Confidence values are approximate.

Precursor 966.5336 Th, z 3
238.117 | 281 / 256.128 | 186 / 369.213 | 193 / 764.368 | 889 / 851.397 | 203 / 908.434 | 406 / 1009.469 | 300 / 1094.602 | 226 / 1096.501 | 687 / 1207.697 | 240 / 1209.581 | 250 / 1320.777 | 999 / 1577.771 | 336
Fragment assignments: 764.37 y8, 851.40 y9 +S, 908.43 y10 +G, 1009.47 y11 +T, 1096.50 y12 +S, 1209.58 y13 +I, 1577.77 y17, 1094.60 b10, 1207.70 b11 +L, 1320.78 b12 +L, 238.12 int(PGT-H2O), 256.13 int(PGT), 369.21 int(LPGT)
Top candidate: LITHLSQSLTLLPGTLISTGSPGGAGYSR
Match confidence: 0.90
Mods: none; Calculated monoisotopic mass: 2896.5658 Da; Precursor mass error: +4.5 ppm; Explained intensity: 100%; Bond coverage: 9 of 28

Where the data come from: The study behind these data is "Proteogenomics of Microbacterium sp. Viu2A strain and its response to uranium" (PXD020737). Sample species: Microbacterium sp. Proteins separated briefly by SDS-PAGE, excised as polyacrylamide bands, trypsin-digested; peptides analysed by nanoLC-MS/MS on a Q Exactive HF with a 180-min gradient. Sample conditions: strain: Viu2A. Protease: trypsin. MS instrument: Q Exactive HF.